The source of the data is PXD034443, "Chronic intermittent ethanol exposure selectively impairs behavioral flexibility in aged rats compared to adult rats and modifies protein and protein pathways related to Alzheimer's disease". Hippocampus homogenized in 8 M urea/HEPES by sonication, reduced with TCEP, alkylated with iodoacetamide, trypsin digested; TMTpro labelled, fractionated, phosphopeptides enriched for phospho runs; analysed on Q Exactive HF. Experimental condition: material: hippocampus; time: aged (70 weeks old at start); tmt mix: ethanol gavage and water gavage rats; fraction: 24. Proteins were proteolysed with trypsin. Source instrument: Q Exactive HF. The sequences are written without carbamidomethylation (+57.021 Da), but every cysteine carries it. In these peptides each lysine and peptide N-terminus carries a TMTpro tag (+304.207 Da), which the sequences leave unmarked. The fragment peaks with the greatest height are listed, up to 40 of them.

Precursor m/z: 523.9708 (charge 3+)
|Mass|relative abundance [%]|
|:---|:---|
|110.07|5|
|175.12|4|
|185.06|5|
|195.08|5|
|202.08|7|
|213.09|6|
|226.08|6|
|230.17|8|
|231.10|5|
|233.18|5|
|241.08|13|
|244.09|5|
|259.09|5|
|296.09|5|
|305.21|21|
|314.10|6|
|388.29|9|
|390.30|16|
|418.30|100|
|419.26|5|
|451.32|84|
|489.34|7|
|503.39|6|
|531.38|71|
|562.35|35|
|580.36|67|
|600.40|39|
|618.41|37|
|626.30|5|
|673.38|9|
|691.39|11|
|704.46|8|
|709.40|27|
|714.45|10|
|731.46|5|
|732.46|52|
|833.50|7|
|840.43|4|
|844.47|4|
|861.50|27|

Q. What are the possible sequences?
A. LLSNEEEK
Assignment confidence: firm, 99%
Lower-ranked matches: none

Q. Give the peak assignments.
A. internal-SN 202.08 | internal-NE-H2O 226.08 | internal-EE-CO 231.10 | internal-EE-H2O 241.08 | internal-NE 244.09 | internal-EE 259.09 | cleaved tag 305.21 | a1 390.30 | b1 418.30 | y1 451.32 | a2 503.39 | b2 531.38 | y2-H2O 562.35 | y2 580.36 | b3-H2O 600.40 | b3 618.41 | y3-H2O 691.39 | a4 704.46 | y3 709.40 | b4-H2O 714.45 | b4 732.46 | a5 833.50 | b5-NH3 844.47 | b5 861.50

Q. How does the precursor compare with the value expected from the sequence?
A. The theoretical value, m/z 523.9708, yields a relative error of -0.1 ppm.

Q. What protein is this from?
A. Cyclin-G-associated kinase (Gak, P97874), residues 71 to 78.

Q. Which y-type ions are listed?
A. y1, y2 and y3.